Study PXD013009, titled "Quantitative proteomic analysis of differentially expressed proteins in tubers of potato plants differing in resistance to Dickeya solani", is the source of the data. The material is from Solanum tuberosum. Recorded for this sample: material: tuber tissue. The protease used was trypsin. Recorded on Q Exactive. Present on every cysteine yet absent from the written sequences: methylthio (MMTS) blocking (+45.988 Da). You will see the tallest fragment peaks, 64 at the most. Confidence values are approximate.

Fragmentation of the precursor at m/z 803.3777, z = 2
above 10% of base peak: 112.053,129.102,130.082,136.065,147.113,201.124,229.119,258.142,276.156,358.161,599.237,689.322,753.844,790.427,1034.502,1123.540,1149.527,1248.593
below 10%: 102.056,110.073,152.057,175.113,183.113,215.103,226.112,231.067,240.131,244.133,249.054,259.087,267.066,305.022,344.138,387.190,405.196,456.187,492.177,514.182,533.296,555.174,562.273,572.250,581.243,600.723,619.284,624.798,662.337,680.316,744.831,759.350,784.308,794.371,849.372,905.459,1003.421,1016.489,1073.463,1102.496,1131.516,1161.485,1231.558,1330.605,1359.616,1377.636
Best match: VEEVDEDKEKEEK 99%
PTMs: none
Calculated mass: 1604.7417 Da
Bonds covered: 12 of 12
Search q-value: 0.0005
Observed mass: 1604.741 Da
Stretches of unproven order: none
Peaks accounted for:
102.056  immonium E
129.102  y1-H2O+
147.113  y1+
201.124  a2+
215.103  internal-VD
229.119  b2+
258.142  y2-H2O+
276.156  y2+
358.161  b3+
387.190  y3-H2O+
405.196  y3+
533.296  y4+
572.250  b5+
624.798  y10++
662.337  y5+
680.316  y11-H2O++
689.322  y11++
744.831  y12-H2O++
753.844  y12++
790.427  y6+
794.371  prec-H2O++
905.459  y7+
1016.489  y8-H2O+
1034.502  y8+
1073.463  b9+
1131.516  y9-H2O+
1149.527  y9+
1231.558  y10-NH3+
1248.593  y10+
1330.605  b11+
1359.616  y11-H2O+
1377.636  y11+